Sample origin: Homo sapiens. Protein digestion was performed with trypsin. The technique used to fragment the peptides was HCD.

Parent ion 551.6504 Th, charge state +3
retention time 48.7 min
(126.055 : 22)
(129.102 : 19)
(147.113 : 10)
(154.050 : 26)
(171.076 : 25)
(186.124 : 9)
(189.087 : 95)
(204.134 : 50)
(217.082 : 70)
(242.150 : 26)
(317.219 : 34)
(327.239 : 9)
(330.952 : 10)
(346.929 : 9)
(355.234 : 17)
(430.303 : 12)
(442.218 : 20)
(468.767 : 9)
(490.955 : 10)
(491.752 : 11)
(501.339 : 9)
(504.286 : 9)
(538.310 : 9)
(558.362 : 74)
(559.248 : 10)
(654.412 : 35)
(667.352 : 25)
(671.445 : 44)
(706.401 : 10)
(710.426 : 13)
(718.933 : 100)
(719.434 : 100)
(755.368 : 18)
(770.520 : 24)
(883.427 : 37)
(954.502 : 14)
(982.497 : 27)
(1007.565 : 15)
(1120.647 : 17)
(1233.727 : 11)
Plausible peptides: {"SQ(+0.98)EGRPVQVIGALIGK": "confident, 99%"}
Precursor mass error: +2.2 ppm; Cleavages seen: 12 of 15; Species: Homo sapiens; Precursor neutral mass: 1651.929 Da; Order not fixed by the main ion series: S1-Q2, G4-R5, P6-V7
Assignments:
mz,ion
129.102,y1-H2O+
147.113,y1+
186.124,y2-H2O+
189.087,a2+
204.134,y2+
217.082,b2+
242.150,int. IGA
317.219,y3+
355.234,int. IGAL
430.303,y4+
442.218,b8++
491.752,b9++
501.339,y5+
558.362,y6+
559.248,b5+
654.412,y13++
671.445,y7+
710.426,y14-NH3++
718.933,y14++
719.434,y14++ iso1
755.368,b7+
770.520,y8+
883.427,b8+
954.502,a9+
982.497,b9+